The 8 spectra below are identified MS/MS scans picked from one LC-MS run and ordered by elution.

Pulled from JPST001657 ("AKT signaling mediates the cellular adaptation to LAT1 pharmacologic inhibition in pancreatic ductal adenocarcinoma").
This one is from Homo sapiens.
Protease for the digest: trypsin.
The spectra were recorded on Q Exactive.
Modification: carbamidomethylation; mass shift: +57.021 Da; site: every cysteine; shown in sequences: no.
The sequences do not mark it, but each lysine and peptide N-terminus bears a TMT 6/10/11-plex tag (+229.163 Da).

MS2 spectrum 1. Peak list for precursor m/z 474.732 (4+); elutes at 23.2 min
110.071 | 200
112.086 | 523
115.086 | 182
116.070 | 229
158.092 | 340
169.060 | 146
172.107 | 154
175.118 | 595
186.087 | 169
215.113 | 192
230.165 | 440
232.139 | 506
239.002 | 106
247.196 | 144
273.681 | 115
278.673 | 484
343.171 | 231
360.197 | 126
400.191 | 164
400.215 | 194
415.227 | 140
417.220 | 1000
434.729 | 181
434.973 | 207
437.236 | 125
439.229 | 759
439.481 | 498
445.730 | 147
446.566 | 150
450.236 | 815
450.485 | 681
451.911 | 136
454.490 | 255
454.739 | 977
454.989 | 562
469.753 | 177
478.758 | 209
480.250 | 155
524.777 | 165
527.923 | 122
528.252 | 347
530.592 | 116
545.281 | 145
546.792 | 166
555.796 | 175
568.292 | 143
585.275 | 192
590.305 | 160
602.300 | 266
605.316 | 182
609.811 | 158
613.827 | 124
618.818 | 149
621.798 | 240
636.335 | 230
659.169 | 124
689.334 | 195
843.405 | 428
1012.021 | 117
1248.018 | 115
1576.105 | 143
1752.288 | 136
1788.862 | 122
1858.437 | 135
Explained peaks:
  175.118 y1
  232.139 y2
  360.197 y3
  417.220 y4
  545.281 y5
  602.300 y6
  689.334 y7
  843.405 y9
  621.798 y12^2
  158.092 y1-NH3
  215.113 y2-NH3
  343.171 y3-NH3
  400.191 y4-NH3
  528.252 y5-NH3
  585.275 y6-NH3
  278.673 b3-H3PO4^2
  400.215 b5-H3PO4^2
  450.236 precursor-H3PO4^4
  112.086 imm(R-NH3)
  450.485 precursor-H3PO4^4 iso1
Top candidate: RTS(ph)NERPGSGQGQGR, probability 85%; or RT(ph)SNERPGSGQGQGR, probability 10%
Calculated monoisotopic mass: 1894.8962 Da
Protein's organism: Homo sapiens
Order taken from the database: R1-S3, N4-R6, P7-G8

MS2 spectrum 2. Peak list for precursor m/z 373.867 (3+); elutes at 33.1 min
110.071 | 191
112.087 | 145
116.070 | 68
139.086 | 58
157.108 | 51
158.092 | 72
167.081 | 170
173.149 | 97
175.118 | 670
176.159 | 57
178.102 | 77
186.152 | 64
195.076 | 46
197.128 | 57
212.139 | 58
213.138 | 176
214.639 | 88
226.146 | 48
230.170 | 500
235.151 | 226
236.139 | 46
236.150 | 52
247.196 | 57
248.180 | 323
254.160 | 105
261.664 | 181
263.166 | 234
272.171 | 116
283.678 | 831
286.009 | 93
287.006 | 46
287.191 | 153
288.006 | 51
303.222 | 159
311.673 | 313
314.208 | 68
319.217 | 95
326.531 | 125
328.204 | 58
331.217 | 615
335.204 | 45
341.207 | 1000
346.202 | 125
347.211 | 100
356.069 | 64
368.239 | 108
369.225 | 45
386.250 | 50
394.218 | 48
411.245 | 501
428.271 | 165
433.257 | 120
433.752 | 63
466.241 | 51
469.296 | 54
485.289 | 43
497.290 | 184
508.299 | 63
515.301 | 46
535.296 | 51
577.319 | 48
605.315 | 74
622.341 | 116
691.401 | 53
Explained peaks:
  175.118 y1
  214.639 y3^2
  263.166 y4^2
  331.217 b1
  428.271 b2
  157.108 y1-H2O
  158.092 y1-NH3
  411.245 y3-NH3
  508.299 y4-NH3
  346.202 y6-H3PO4^2
  497.290 b3-H3PO4
  691.401 b5-H3PO4
  303.222 a1
  341.207 precursor-H3PO4^3
  112.087 imm(R-NH3)
  230.170 tag ion
Top candidate: TPS(ph)PPRR, probability 85%; or T(ph)PSPPRR, probability 10%
Calculated monoisotopic mass: 1118.5800 Da
Protein's organism: Homo sapiens
Order taken from the database: P5-R6

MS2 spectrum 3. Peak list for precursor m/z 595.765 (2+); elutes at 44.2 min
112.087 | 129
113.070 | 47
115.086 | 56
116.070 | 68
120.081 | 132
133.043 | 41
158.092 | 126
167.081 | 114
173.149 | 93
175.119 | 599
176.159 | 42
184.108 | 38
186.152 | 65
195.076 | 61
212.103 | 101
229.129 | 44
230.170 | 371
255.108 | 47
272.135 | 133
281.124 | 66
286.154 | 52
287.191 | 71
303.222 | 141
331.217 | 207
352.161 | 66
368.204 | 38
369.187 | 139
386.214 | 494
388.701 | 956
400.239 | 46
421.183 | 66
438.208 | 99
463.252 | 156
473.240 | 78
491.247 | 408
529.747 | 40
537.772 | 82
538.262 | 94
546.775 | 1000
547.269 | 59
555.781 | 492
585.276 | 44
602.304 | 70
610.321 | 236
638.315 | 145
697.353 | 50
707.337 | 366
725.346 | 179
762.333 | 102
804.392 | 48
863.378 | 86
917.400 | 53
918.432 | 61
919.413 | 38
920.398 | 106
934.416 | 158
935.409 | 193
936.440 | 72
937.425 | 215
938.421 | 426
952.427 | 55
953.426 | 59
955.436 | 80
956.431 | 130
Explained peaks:
  175.119 y1
  386.214 y3
  331.217 b1
  491.247 b2
  638.315 b3
  158.092 y1-NH3
  272.135 y2-NH3
  368.204 y3-H2O
  369.187 y3-NH3
  602.304 y5-H3PO4
  762.333 y6-H3PO4
  473.240 b2-H2O
  707.337 b4-H3PO4
  804.392 b5-H3PO4
  918.432 b6-H3PO4
  303.222 a1
  463.252 a2
  610.321 a3
  546.775 precursor-H3PO4^2
  184.108 PN-CO internal
  212.103 PN internal
  112.087 imm(R-NH3)
  120.081 imm(F)
  133.043 imm(C(cam))
  230.170 tag ion
Top candidate: TCFS(ph)PNR, probability 99%
Calculated monoisotopic mass: 1189.5154 Da
Protein's organism: Homo sapiens
Order taken from the database: P5-N6

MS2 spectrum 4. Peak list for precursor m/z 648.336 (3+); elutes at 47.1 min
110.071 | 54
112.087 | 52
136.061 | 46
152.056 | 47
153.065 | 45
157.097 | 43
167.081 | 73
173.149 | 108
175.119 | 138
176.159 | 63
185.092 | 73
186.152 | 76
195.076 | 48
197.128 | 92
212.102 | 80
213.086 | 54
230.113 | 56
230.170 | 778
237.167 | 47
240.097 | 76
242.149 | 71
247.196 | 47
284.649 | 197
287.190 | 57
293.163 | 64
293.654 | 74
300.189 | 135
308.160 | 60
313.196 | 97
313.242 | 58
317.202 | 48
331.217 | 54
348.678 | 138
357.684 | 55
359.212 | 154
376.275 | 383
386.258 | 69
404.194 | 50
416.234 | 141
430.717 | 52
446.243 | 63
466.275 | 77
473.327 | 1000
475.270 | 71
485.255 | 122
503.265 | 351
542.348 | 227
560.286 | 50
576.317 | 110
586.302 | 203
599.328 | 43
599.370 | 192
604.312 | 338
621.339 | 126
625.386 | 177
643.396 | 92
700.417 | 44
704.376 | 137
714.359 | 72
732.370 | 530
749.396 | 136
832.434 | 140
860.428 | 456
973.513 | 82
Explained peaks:
  376.275 y1
  473.327 y2
  237.167 y2^2
  359.212 b1
  416.234 b2
  503.265 b3
  604.312 b4
  732.370 b5
  860.428 b6
  973.513 b7
  542.348 y3-H3PO4
  643.396 y4-H3PO4
  485.255 b3-H2O
  586.302 b4-H2O
  714.359 b5-H2O
  331.217 a1
  475.270 a3
  576.317 a4
  704.376 a5
  832.434 a6
  212.102 TQ-H2O internal
  230.113 TQ internal
  242.149 QL internal
  230.170 tag ion
Top candidate: EGSTQQLQTTS(ph)PK, probability 90%
Calculated monoisotopic mass: 1941.9814 Da
Protein's organism: Homo sapiens
Order taken from the database: Q8-S11

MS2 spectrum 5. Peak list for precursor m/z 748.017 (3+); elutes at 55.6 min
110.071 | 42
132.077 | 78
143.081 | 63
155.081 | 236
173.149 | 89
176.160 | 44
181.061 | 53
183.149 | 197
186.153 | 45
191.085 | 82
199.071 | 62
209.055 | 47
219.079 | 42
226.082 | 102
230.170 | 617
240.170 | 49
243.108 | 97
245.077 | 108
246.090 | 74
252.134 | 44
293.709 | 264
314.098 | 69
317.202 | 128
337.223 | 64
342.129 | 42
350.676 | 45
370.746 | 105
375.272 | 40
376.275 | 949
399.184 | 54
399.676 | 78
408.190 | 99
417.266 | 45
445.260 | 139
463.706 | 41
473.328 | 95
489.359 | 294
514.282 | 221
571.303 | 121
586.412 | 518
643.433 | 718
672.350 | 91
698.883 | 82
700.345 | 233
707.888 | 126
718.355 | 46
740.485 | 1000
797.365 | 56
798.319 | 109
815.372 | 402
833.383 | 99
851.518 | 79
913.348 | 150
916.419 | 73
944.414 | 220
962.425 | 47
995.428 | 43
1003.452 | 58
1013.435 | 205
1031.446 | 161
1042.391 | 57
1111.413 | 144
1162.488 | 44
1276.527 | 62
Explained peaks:
  376.275 y1
  489.359 y2
  586.412 y3
  293.709 y3^2
  643.433 y4
  740.485 y5
  370.746 y5^2
  317.202 b1
  445.260 b2
  798.319 b5
  913.348 b6
  1042.391 b7
  851.518 y6-NH3
  514.282 b3-H3PO4
  571.303 b4-H3PO4
  700.345 b5-H3PO4
  815.372 b6-H3PO4
  944.414 b7-H3PO4
  1031.446 b8-H3PO4
  1111.413 b8-H2O
  1162.488 b9-H3PO4
  1276.527 b10-H3PO4
  417.266 a2
  155.081 PG internal
  191.085 SM-CO internal
  219.079 SM internal
  243.108 NQ internal
  245.077 ED internal
  246.090 MN internal
  252.134 PGP internal
  230.170 tag ion
Top candidate: SQS(ph)GEDESMNQPGPIK, probability 99%
Calculated monoisotopic mass: 2241.0390 Da
Protein's organism: Homo sapiens
Order taken from the database: S3-E5, S8-Q11

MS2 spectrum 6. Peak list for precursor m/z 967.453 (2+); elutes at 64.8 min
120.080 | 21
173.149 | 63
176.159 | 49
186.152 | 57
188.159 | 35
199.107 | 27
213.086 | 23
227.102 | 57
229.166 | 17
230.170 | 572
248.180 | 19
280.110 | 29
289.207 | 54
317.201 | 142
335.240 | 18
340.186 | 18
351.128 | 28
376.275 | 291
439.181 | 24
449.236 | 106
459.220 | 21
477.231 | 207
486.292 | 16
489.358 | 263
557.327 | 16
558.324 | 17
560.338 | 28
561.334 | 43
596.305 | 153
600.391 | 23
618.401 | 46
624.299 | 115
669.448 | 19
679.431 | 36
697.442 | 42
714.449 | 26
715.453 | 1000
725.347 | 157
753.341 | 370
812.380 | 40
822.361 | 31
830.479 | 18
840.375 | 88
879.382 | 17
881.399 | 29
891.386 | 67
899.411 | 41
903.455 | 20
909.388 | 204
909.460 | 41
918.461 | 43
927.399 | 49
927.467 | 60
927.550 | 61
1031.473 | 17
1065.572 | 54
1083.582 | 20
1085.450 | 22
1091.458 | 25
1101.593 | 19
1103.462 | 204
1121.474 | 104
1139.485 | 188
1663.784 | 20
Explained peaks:
  376.275 y1
  489.358 y2
  618.401 y3
  715.453 y4
  830.479 y5
  317.201 b1
  477.231 b2
  624.299 b3
  753.341 b4
  840.375 b5
  600.391 y3-H2O
  697.442 y4-H2O
  1083.582 y8-H3PO4
  459.220 b2-H2O
  822.361 b5-H2O
  909.388 b6-H3PO4
  1121.474 b8-H3PO4
  289.207 a1
  449.236 a2
  596.305 a3
  725.347 a4
  812.380 a5
  918.461 precursor-H3PO4^2
  199.107 PE-CO internal
  213.086 PD internal
  227.102 PE internal
  340.186 PEL internal
  439.181 PDPE internal
  120.080 imm(F)
  230.170 tag ion
Top candidate: SCFESS(ph)PDPELK, probability 99%
Calculated monoisotopic mass: 1932.8946 Da
Protein's organism: Homo sapiens
Order taken from the database: S6-P7

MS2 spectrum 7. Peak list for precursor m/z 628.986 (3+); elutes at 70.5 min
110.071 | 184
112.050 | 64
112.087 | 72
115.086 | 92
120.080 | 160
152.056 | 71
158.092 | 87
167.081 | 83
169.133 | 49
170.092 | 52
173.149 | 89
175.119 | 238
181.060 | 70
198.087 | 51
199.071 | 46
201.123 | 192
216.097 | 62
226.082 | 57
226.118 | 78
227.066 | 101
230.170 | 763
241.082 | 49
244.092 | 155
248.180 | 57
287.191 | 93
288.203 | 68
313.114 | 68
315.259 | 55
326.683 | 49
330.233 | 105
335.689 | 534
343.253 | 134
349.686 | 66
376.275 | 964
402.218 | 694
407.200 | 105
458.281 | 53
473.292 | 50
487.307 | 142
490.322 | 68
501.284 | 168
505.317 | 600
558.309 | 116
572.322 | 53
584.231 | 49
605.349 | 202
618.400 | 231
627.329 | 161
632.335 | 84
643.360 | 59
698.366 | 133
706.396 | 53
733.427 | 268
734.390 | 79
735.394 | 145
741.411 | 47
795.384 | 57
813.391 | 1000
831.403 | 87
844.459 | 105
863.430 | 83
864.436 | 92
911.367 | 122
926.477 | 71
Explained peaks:
  376.275 y1
  505.317 y2
  618.400 y3
  733.427 y4
  287.191 b1
  402.218 b2
  501.284 b3
  558.309 b4
  911.367 b7
  487.307 y2-H2O
  844.459 y5-NH3
  627.329 b5-H3PO4
  698.366 b6-H3PO4
  813.391 b7-H3PO4
  926.477 b8-H3PO4
  473.292 a3
  216.097 QD-CO internal
  244.092 QD internal
  230.170 tag ion
Top candidate: GDVGS(ph)ADIQDLEK, probability 99%
Calculated monoisotopic mass: 1883.9283 Da
Protein's organism: Homo sapiens
Order taken from the database: S5-D7, I8-Q9

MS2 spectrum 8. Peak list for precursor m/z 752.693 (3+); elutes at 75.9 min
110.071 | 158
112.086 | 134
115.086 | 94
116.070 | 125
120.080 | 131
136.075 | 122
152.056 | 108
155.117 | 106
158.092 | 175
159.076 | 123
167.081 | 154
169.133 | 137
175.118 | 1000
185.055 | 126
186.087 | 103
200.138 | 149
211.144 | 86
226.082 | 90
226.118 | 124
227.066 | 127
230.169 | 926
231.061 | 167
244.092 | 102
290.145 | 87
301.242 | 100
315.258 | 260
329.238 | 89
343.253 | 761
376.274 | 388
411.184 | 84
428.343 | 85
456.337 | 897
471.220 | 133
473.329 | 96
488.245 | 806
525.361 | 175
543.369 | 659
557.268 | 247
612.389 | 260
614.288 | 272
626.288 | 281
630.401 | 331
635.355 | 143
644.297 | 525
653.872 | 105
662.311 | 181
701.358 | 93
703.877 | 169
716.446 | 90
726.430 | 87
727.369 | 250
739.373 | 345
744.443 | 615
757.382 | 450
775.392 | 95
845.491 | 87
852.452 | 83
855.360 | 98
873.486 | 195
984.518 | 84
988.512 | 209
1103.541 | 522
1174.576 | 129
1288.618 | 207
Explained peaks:
  175.118 y1
  290.145 y2
  488.245 y4
  855.360 y7
  343.253 b1
  456.337 b2
  543.369 b3
  630.401 b4
  744.443 b5
  873.486 b6
  988.512 b7
  1103.541 b8
  1174.576 b9
  1288.618 b10
  158.092 y1-NH3
  471.220 y4-NH3
  557.268 y5-H3PO4
  644.297 y6-H3PO4
  757.382 y7-H3PO4
  525.361 b3-H2O
  612.389 b4-H2O
  726.430 b5-H2O
  315.258 a1
  428.343 a2
  716.446 a5
  845.491 a6
  186.087 AN internal
  226.082 NE-H2O internal
  231.061 DD internal
  244.092 NE internal
  112.086 imm(R-NH3)
  230.169 tag ion
Top candidate: LLSSNEDDANILSS(ph)PTDR, probability 98%
Calculated monoisotopic mass: 2255.0521 Da
Protein's organism: Homo sapiens
Order taken from the database: L12-S14, P15-T16